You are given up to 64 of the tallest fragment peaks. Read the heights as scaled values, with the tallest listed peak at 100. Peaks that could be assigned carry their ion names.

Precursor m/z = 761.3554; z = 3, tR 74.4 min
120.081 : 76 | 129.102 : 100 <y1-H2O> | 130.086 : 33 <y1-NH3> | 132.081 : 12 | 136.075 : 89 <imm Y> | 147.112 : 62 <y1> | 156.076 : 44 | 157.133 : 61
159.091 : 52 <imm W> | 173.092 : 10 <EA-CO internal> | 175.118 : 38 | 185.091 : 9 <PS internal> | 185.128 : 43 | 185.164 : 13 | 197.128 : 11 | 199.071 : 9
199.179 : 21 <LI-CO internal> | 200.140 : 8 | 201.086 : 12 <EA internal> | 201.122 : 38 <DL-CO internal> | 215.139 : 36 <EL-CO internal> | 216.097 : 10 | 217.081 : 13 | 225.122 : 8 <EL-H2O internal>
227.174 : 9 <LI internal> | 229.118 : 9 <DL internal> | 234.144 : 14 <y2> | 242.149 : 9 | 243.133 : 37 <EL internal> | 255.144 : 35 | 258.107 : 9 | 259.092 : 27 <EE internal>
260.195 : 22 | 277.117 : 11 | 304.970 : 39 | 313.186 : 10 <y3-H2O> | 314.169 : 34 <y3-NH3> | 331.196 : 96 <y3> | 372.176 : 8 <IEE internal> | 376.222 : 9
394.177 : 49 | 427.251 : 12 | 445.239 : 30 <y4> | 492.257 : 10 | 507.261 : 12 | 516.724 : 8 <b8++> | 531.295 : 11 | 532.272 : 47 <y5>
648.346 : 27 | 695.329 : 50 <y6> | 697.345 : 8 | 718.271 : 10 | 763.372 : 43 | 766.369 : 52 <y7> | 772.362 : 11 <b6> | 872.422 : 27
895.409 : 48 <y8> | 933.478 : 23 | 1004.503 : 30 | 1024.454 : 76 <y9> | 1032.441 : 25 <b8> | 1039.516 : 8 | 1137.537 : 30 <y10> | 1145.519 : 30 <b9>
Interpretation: WKDLDNMELIEEAYSNPSK
Certainty: 99%
Elemental formula: C100H152N24O35S
Error: -5.6 ppm
Source protein: Protein mono-ADP-ribosyltransferase PARP12 (Parp12, Q8BZ20)
Residues: 319-337
Order not fixed by the main ion series: W1-N6, M7-E8

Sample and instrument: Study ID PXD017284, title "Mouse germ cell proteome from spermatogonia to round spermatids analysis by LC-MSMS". The specimen is from Mus musculus. Digest: trypsin. Fragmentation by HCD; spectra measured on Q Exactive HF.